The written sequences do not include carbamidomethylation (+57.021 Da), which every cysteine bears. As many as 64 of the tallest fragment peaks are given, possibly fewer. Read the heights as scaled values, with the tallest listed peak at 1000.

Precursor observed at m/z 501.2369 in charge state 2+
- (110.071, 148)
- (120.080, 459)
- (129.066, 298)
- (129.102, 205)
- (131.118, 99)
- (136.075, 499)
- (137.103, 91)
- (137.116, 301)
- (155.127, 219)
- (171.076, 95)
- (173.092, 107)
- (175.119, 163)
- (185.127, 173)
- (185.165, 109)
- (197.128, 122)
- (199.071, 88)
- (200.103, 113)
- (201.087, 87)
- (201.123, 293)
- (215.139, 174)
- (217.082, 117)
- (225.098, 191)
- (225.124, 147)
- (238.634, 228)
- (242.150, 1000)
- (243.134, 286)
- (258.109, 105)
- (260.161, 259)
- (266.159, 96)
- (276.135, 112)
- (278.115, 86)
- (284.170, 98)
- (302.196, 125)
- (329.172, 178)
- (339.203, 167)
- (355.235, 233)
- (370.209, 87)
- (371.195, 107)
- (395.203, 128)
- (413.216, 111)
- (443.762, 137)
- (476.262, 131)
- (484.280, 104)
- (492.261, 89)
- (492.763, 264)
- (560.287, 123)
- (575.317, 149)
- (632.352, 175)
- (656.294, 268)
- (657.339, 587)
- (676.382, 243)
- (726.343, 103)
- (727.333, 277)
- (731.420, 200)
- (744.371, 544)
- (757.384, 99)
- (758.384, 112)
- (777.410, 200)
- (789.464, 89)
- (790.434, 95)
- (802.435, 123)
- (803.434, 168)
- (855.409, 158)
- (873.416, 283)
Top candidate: GAESPFEEK[Label:13C(6)15N(2)], probability 0.99
Chemical formula: C37[13C]6H64N8[15N]2O17 | Backbone bonds with an ion: 7 of 8 | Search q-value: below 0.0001 | Protein match: Microtubule-associated protein 1B (MAP1B, P46821) | Position in protein: 1424-1432 | Precursor neutral mass: 1000.459 Da | Order not shown by the fragments: G1-A2
Assigned peaks:
y(1): 155.127
y(2): 284.170
y(3): 413.216
y(4): 560.287
y(5): 657.339
y(5)²⁺: 329.172
y(6): 744.371
y(7): 873.416
b(2): 129.066
b(3): 258.109
y(1)-H2O: 137.116
y(2)-H2O: 266.159
y(3)-H2O: 395.203
y(6)-NH3: 727.333
y(7)-H2O: 855.409
imm F: 120.080

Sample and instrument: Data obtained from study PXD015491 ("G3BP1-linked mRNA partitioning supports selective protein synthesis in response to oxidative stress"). The sample originates from Homo sapiens. Experimental condition: strain: PC-3; material: cells; extract: streptavidin pull-down of APEX-biotinylated proteins; silac mix: light empty-vector APEX control and heavy APEX-G3BP1. The enzyme used for digestion was trypsin. Fragmentation by HCD; spectra measured on Orbitrap Fusion Lumos.